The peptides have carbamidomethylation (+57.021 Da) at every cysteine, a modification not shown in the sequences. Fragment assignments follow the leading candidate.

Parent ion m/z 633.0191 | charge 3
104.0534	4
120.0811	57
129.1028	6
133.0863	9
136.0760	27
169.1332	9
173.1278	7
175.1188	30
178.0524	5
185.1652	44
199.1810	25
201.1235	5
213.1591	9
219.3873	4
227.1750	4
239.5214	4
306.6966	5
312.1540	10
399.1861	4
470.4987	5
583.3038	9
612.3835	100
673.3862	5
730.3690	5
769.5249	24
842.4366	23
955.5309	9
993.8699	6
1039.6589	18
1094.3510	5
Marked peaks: 612.3835 is y5 | 120.0811 is imm F | 185.1652 is a2 | 175.1188 is y1 | 842.4366 is y7 | 312.1540 is int(PVD) | 213.1591 is b2 | 955.5309 is y8 | 173.1278 is int(SL-CO) | 306.6966 is y5^2 | 201.1235 is int(SL) | 399.1861 is int(PVDS)
Interpretation: LVPVDSLAFIDDPQLVR - 90%
PTMs: none
Theoretical neutral mass: 1896.0357 Da
Error: -0.1 ppm
Explained intensity: 64%
Cleavages seen: 5 of 16
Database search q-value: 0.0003
Stretches of unproven order: L1-V2, P3-F9, P13-V16

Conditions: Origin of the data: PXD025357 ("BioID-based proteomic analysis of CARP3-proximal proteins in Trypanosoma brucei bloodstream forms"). The biological material was derived from Trypanosoma brucei. Proteolysis: trypsin. MS/MS acquired on Q Exactive. Fragment m/z values are singly charged equivalents where a charge could be assigned, and as recorded otherwise.